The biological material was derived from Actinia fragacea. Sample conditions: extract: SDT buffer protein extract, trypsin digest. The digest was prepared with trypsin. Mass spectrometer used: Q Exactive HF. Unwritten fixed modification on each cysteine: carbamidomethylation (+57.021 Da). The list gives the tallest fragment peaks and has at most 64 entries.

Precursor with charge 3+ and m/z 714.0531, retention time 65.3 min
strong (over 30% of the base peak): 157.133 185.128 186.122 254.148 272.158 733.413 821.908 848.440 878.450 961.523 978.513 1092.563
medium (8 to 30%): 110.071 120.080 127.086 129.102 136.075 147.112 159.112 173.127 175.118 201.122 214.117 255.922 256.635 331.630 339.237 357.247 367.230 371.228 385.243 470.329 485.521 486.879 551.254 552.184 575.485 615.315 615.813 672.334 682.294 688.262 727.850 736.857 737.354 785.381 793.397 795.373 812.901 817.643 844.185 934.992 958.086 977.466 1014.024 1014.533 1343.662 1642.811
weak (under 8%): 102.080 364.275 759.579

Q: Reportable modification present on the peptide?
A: No modifications to list.

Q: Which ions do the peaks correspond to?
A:
m/z 175.118: y1+ +R
m/z 733.413: y7+
m/z 848.440: y8+ +D
m/z 961.523: y9+ +I
m/z 1092.563: y10+ +M
m/z 615.315: y11++ +H
m/z 1343.662: y13+ +GG
m/z 672.334: y13++
m/z 736.857: y14++ +E
m/z 793.397: y15++ +L
m/z 1642.811: y16+ +G
m/z 821.908: y16++
m/z 878.450: y17++ +I
m/z 934.992: y18++ +L
m/z 978.513: y19++ +S
m/z 1014.024: y20++ +A
m/z 185.128: b2+ +IA
m/z 272.158: b3+ +S
m/z 385.243: b4+ +L
m/z 186.122: y3-H2O++
m/z 727.850: y14-H2O++
m/z 812.901: y16-H2O++
m/z 254.148: b3-H2O+
m/z 367.230: b4-H2O+
m/z 157.133: a2+
m/z 357.247: a4+
m/z 173.127: internal SL-CO
m/z 201.122: internal SL
m/z 371.228: internal SLIG
m/z 110.071: imm(H)
m/z 615.813: y11++ M+1
m/z 737.354: y14++ M+1
m/z 1014.533: y20++ M+1

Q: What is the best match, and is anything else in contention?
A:
1. IASLIGLEGGHMIDSSLGTLR, 0.99

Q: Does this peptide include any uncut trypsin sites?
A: Missed cleavages: none.